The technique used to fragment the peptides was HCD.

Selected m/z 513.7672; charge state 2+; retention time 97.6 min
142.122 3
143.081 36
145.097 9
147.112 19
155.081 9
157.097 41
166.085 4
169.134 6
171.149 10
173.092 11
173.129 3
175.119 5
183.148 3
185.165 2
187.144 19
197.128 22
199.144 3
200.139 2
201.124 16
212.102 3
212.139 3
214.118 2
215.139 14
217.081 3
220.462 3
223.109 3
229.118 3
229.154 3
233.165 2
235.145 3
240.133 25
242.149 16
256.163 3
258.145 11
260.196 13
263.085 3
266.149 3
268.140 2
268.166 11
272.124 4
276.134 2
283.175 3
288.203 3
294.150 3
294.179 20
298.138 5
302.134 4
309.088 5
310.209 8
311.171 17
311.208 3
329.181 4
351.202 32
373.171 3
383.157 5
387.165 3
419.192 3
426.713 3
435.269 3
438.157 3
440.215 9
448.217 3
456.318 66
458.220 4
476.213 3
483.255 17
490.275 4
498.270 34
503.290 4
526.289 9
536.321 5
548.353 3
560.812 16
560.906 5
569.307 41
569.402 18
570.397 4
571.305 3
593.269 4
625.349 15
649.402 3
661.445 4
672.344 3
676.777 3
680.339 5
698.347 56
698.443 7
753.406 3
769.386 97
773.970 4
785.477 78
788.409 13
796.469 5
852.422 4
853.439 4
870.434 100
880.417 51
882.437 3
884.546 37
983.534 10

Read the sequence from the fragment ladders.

Precursor at m/z 513.7672 and 2+, hence neutral mass 1025.520 Da.

y series from the C-terminal end, starting value H2O + H+ (19.018):
y1 147.112: +128.094 = K
y2 294.179: +147.067 = F
y3 351.202: +57.023 = G
y4 498.270: +147.068 = F
y5 569.307: +71.037 = A
y6 698.347: +129.040 = E
y7 769.386: +71.039 = A
y8 870.434: +101.048 = T
Remaining mass between the last y ion and MH+: 156.09 = a gap, perhaps R, or G + V

b-ion series, N-terminus onward, starting at 1.007 (a proton):
b(n) 157.097: +156.090 = a gap, perhaps R, or G + V
b(n) 258.145: +101.048 = T
b(n) 329.181: +71.036 = A
b(n) 458.220: +129.039 = E
b(n) 880.417: +422.197 = residues left unassigned
From the final b ion to the full peptide (MH+, water subtracted): 128.10 = K

Sequence with mass gaps: (156.090 Da)TAEAFGFK.

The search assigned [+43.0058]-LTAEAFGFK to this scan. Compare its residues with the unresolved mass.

The gap of 156.090 is [+43.0058]-L, calculated 156.090.
Whole peptide: calculated 1025.518 Da, measured 1025.520.

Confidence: high, 99%
Peak labels:
| m/z | ion |
|---|---|
| 147.11 | y1 |
| 294.18 | y2 |
| 351.20 | y3 |
| 498.27 | y4 |
| 569.31 | y5 |
| 698.35 | y6 |
| 769.39 | y7 |
| 870.43 | y8 |
| 157.10 | b1 |
| 258.15 | b2 |
| 329.18 | b3 |
| 458.22 | b4 |
| 880.42 | b8 |
| 680.34 | y6-18 |
| 852.42 | y8-18 |
| 426.71 | y8-18^2+ |
| 240.13 | b2-18 |
| 311.17 | b3-18 |
| 440.22 | b4-18 |
| 145.10 | internal TA-28 |
| 155.08 | internal TA-18 |
| 173.09 | internal TA |
| 272.12 | internal AEA |
| 276.13 | internal AFG |
| 302.13 | internal TAE |
| 373.17 | internal TAEA |
| 419.19 | internal AEAF |